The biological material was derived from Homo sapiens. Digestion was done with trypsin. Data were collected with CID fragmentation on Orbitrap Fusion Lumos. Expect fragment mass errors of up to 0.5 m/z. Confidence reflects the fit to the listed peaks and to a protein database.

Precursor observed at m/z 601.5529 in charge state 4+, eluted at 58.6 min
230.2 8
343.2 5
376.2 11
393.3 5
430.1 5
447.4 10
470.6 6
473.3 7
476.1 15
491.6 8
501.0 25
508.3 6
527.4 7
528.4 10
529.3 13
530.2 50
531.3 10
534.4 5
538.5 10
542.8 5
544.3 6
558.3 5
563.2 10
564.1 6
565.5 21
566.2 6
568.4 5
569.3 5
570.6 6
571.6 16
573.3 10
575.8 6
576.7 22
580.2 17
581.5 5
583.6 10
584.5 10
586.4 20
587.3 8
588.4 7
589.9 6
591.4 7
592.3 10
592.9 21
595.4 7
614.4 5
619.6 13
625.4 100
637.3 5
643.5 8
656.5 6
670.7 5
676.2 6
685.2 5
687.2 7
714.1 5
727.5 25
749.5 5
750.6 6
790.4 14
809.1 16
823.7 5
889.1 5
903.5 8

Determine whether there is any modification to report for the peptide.
Yes. Present: a TMT 6/10/11-plex tag on the N-terminus, carbamidomethylation on C4 and carbamidomethylation on C10.

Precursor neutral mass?
2402.182 Da, calculated as (m/z − 1.00728) × 4.

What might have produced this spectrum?
(tmt)-YHPC(cam)YPGVHC(cam)INLSPGFR (0.99)

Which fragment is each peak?
476.1  y4
563.2  y5 +S
676.2  y6 +L
790.4  y7 +N
903.5  y8 +I
727.5  y13 2+
809.1  y14 2+ +Y
889.1  y15 2+ +C(cam)
625.4  y16 3+ +P
393.3  b1 +(tmt)-Y
530.2  b2 +H
501.0  b10 3+
576.7  b12 3+ +IN
531.3  b2 isotope

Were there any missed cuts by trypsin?
No.